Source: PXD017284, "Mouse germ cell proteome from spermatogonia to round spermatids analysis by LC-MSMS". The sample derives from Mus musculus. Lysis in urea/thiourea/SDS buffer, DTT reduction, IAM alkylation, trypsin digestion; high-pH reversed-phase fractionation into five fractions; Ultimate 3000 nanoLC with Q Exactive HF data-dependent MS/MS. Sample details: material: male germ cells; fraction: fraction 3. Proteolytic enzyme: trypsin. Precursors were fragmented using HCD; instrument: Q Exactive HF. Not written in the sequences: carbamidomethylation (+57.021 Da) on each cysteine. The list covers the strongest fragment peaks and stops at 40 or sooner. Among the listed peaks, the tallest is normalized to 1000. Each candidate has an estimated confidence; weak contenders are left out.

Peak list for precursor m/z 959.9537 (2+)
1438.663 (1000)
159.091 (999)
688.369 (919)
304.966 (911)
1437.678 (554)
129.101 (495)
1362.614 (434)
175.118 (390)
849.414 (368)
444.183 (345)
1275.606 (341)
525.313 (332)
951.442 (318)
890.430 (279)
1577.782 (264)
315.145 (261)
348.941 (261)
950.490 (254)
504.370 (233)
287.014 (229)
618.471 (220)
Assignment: WQEISHTFSDYPPGVR
Match confidence: 90%
Modifications: none | Elemental formula: C88H123N23O26 | Precursor mass error: -4.2 ppm | Bond coverage: 8 of 15 | Protein's organism: Mus musculus | Stretches of unproven order: W1-Q2, H6-F8, S9-D10, P12-V15
Assigned peaks:
159.091	Imm-W
688.369	y6
1362.614	y12
175.118	y1
444.183	b3
1275.606	y11
525.313	y5
951.442	parent-17^2+
890.430	y8
315.145	b2